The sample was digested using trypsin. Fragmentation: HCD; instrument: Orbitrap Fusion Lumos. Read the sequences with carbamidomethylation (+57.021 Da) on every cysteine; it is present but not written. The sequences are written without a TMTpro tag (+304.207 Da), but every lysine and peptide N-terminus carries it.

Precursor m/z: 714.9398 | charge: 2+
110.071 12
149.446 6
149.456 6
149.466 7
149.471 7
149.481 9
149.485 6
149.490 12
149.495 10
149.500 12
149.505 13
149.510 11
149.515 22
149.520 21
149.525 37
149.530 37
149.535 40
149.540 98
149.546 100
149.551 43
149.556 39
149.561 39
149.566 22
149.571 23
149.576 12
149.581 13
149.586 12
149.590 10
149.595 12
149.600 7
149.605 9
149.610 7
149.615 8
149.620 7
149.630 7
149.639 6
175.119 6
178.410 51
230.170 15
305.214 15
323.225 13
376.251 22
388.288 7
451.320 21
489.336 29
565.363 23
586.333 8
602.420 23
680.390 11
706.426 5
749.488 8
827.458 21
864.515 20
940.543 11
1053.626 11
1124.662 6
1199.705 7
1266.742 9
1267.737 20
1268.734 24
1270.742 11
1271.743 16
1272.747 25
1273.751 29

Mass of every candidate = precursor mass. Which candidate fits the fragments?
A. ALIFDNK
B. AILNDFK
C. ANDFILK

ALIFDNK, choice A. b and y ion matches: 11 for A, 7 for B and 3 for C.

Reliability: firm
Peak identities:
| m/z | ion |
|---|---|
| 305.214 | cleaved tag |
| 376.251 | b1 |
| 451.320 | y1 |
| 489.336 | b2 |
| 565.363 | y2 |
| 602.420 | b3 |
| 680.390 | y3 |
| 706.426 | precursor-NH3(2+) |
| 749.488 | b4 |
| 827.458 | y4 |
| 864.515 | b5 |
| 940.543 | y5 |
| 1053.626 | y6 |